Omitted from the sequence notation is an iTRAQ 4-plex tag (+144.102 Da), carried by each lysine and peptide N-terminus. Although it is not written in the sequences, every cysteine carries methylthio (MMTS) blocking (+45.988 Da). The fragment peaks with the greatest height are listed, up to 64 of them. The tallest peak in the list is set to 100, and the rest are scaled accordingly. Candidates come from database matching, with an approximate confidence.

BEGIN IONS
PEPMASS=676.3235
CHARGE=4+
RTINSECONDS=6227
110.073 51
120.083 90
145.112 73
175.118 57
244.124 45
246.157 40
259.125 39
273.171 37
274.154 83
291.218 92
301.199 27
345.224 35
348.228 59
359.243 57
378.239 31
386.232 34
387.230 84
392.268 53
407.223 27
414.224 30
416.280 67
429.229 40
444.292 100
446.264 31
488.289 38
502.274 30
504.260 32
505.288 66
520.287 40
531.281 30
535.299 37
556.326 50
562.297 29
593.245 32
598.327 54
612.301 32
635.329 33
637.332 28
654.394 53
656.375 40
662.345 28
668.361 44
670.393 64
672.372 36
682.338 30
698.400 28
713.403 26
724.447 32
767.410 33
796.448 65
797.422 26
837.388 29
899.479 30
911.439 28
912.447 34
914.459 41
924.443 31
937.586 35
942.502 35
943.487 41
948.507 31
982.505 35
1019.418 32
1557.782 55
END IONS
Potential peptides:
* EIFFDDDTFTDDRPRAEEIAR [90%]
Formula: C115[13C]3H176N31[15N]O41
Monoisotopic mass: 2701.2742 Da
Precursor error: -3.4 ppm
Order not shown by the fragments: F3-D6, D7-E17
Marked peaks: 175.118 (y1) | 246.157 (y2) | 359.243 (y3) | 488.289 (y4) | 274.154 (b1) | 387.230 (b2) | 911.439 (b6) | 414.224 (y7-NH3²⁺) | 598.327 (y10-NH3²⁺) | 1557.782 (y13-H2O) | 120.083 (F immonium)

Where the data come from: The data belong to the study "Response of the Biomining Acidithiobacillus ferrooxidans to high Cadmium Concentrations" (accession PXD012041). In terms of species, the sample is from Acidithiobacillus ferrooxidans ATCC 53993. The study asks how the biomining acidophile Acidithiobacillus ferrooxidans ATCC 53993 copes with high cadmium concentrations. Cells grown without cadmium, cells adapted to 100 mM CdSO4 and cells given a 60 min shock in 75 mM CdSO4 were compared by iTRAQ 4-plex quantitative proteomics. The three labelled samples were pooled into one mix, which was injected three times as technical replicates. The sample: strain: ATCC 53993; material: cells; itraq mix: control (114), adapted to 100 mM CdSO4 (115), 60 min shock in 75 mM CdSO4 (116). The peptides come from proteins digested with trypsin. Recorded on TripleTOF 5600.